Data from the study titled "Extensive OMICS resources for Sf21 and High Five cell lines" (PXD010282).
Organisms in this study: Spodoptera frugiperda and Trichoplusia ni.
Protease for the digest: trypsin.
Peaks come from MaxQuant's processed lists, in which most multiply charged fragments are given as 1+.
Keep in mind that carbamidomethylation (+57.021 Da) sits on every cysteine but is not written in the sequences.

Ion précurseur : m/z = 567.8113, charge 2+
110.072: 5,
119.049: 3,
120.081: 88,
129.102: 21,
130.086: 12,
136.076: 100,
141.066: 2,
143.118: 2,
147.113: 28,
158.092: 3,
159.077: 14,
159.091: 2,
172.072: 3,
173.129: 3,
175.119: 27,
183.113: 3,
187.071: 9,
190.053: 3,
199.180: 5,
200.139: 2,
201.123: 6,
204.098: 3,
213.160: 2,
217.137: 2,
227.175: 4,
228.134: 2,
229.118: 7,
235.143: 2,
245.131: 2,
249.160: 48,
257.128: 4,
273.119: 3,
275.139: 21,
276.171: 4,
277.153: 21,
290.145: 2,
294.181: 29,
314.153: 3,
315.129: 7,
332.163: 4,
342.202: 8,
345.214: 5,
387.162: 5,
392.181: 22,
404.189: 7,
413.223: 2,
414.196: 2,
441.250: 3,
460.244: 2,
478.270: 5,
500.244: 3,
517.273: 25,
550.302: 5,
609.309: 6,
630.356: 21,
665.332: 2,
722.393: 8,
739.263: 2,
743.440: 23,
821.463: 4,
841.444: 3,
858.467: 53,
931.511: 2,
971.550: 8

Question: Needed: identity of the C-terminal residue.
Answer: It is arginine (R).

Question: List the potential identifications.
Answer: YLDLILNDR
Reliability: 99%

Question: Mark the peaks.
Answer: 175.119 is y1 | 290.145 is y2 | 404.189 is y3 | 517.273 is y4 | 630.356 is y5 | 743.440 is y6 | 858.467 is y7 | 971.550 is y8 | 277.153 is b2 | 392.181 is b3 | 158.092 is y1-NH3 | 273.119 is y2-NH3 | 387.162 is y3-NH3 | 500.244 is y4-NH3 | 841.444 is y7-NH3 | 249.160 is a2 | 199.180 is int. LI-CO | 200.139 is int. LN-CO | 201.123 is int. LD-CO | 227.175 is int. LI | 228.134 is int. LN | 229.118 is int. LD | 342.202 is int. LDL | 136.076 is imm. Y

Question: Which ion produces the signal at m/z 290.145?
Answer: m/z 290.145 is y2: the last 2 residues (DR), charge 1+.

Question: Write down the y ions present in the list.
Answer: y1, y2, y3, y4, y5, y6, y7 and y8.

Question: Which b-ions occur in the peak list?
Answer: b2 and b3.

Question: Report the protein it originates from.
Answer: Lysine--tRNA ligase (LOC118273186, A0A9R0DRR1, Spodoptera frugiperda), residues 233 to 241.